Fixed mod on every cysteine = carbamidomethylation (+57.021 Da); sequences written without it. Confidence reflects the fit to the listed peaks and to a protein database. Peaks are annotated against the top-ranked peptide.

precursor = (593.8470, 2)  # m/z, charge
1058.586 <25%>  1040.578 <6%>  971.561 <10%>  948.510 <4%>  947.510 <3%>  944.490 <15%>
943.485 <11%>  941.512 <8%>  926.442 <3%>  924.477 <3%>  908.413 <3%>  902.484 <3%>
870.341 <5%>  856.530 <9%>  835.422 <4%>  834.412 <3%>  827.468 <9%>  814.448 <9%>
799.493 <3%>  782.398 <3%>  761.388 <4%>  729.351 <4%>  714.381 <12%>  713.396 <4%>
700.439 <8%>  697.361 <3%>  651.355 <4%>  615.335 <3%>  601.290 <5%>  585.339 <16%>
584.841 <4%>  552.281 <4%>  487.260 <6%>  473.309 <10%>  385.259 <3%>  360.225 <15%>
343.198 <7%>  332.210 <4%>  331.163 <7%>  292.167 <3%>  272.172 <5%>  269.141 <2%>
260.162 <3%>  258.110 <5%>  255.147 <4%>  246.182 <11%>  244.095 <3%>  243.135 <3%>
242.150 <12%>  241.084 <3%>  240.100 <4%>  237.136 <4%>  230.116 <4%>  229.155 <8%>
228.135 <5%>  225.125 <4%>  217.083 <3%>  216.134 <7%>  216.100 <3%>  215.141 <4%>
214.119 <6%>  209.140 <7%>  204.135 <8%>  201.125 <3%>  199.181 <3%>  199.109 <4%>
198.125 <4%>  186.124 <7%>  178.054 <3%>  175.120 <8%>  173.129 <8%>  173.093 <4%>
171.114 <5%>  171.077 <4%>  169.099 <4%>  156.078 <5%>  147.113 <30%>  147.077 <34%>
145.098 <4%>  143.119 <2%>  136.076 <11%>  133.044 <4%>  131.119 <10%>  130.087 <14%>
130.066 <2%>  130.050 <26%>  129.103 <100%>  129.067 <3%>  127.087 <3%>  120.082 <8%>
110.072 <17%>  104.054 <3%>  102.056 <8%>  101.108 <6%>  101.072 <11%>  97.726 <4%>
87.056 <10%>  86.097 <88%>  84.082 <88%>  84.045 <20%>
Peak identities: 147.11 -> y1 +K; 246.18 -> y2 +V; 360.23 -> y3 +N; 473.31 -> y4 +I; 700.44 -> y6 +NI; 856.53 -> y8 +GV; 971.56 -> y9 +D; 1058.59 -> y10 +S; 216.13 -> b2 +KS; 331.16 -> b3 +D; 487.26 -> b5 +GV; 601.29 -> b6 +N; 714.38 -> b7 +I; 827.47 -> b8 +I; 941.51 -> b9 +N; 1040.58 -> b10 +V; 129.10 -> y1-H2O; 130.09 -> y1-NH3; 229.16 -> y2-NH3; 343.20 -> y3-NH3; 198.13 -> b2-H2O; 199.11 -> b2-NH3; 697.36 -> b7-NH3; 924.48 -> b9-NH3; 101.11 -> a1; 584.84 -> p-H2O++; 585.34 -> p-NH3++; 84.08 -> imm K-NH3; 86.10 -> imm L/I; 87.06 -> imm N
Sequence: KSDGVNIINVK, very high
Modifications: none; Formula: C51H91N15O17; Monoisotopic mass: 1185.6717 Da; Share of listed intensity explained: 56%; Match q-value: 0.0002; Protein match: Small ribosomal subunit protein uS2 (v1g198553, A7RKS5); Position in protein: 42-52; Stretches of unproven order: G4-V5

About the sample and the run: Sample organism: Nematostella vectensis. Experimental condition: material: whole polyps (3 females pooled); strain: North Carolina population; treatment: control (20 °C, normal conditions). The protease here was trypsin. Run on Q Exactive, fragmented with HCD.